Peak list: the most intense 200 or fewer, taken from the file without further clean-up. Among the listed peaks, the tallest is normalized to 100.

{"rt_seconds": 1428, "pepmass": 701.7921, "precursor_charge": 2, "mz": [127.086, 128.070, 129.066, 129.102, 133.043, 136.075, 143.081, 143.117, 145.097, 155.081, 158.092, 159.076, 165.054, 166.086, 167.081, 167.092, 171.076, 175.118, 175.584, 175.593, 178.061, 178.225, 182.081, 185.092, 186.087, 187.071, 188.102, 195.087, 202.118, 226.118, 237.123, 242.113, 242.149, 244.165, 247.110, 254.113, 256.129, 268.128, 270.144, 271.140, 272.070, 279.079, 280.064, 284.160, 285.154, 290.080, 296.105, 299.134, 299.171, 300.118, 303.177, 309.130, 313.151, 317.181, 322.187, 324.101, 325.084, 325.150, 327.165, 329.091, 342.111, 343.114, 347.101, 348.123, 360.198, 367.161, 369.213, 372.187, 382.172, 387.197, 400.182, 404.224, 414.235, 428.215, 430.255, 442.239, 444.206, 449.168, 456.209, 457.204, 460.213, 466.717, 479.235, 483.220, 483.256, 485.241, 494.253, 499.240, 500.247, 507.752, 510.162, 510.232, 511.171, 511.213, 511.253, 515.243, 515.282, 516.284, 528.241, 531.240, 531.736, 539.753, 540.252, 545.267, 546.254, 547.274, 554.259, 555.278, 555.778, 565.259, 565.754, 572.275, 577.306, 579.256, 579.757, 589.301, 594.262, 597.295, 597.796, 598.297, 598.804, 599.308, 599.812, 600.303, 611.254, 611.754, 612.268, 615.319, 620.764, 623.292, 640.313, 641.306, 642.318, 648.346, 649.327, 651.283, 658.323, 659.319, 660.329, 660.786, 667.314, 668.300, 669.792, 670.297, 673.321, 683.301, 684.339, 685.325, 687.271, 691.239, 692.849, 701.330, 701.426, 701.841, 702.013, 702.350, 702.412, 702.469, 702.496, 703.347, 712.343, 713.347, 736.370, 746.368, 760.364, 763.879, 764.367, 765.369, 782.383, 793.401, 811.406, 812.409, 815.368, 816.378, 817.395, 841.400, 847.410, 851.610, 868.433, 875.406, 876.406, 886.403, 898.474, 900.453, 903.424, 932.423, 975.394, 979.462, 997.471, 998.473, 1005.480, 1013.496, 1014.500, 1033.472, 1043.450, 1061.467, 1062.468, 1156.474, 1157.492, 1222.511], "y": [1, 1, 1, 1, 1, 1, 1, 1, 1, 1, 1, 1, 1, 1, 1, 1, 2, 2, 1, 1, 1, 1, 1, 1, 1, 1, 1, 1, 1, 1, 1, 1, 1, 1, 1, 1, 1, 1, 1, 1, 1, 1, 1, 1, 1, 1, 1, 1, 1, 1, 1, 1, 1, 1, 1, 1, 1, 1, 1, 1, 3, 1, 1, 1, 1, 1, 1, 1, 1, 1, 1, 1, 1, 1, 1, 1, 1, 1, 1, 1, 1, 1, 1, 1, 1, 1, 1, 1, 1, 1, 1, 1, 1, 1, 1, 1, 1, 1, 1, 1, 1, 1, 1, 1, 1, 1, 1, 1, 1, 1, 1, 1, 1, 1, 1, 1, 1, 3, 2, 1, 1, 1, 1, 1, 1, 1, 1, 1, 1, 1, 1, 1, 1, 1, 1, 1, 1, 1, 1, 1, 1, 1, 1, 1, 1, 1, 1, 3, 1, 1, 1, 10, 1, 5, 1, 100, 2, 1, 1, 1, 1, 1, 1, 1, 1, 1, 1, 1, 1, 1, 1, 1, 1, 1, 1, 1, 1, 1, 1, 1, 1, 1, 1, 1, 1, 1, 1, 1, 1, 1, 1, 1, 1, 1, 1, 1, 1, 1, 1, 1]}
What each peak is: [(182.081, "y1 +Y"), (342.111, "y2 +C[+57.0215]"), (691.239, "y5 +YGE"), (1156.474, "y9"), (247.110, "b2 +VM[+15.9949]"), (641.306, "b5 +KHE"), (712.343, "b6 +A"), (875.406, "b7 +Y"), (932.423, "b8 +G"), (466.717, "b8 2+"), (1061.467, "b9 +E"), (531.240, "b9 2+"), (611.254, "b10 2+ +C[+57.0215]"), (324.101, "y2-H2O"), (510.162, "y4-H2O"), (494.253, "b4-H2O"), (577.306, "b5-CH4SO"), (623.292, "b5-H2O"), (648.346, "b6-CH4SO"), (811.406, "b7-CH4SO"), (868.433, "b8-CH4SO"), (997.471, "b9-CH4SO"), (1043.450, "b9-H2O"), (847.410, "a7"), (1033.472, "a9"), (669.792, "prec-CH4SO 2+"), (133.043, "immonium C(cam)"), (136.075, "immonium Y"), (343.114, "y2 isotope"), (611.754, "b10 2+ isotope"), (670.297, "prec-CH4SO 2+ isotope"), (713.347, "b6 isotope"), (812.409, "b7-CH4SO isotope"), (876.406, "b7 isotope"), (998.473, "b9-CH4SO isotope"), (1062.468, "b9 isotope")]
Candidates, best first:
- VM[+15.9949]KHEAYGEC[+57.0215]Y (0.99)
Elemental formula: C60H87N15O20S2 | Error: +0.2 ppm | Matched intensity: 10% | Backbone bonds with an ion: 7 of 10 | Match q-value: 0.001 | Organism: Homo sapiens | Precursor neutral mass: 1401.570 Da | Specificity: one end was not made by the enzyme

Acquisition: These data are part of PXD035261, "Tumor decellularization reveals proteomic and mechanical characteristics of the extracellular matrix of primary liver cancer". Sample: Homo sapiens. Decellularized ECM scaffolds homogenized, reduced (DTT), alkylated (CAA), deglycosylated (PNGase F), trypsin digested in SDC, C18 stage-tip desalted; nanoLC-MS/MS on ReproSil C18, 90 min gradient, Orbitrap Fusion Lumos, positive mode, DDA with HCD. Enzyme used for proteolysis: trypsin. The fragmentation method was HCD, and the measurements were made on Orbitrap Fusion Lumos.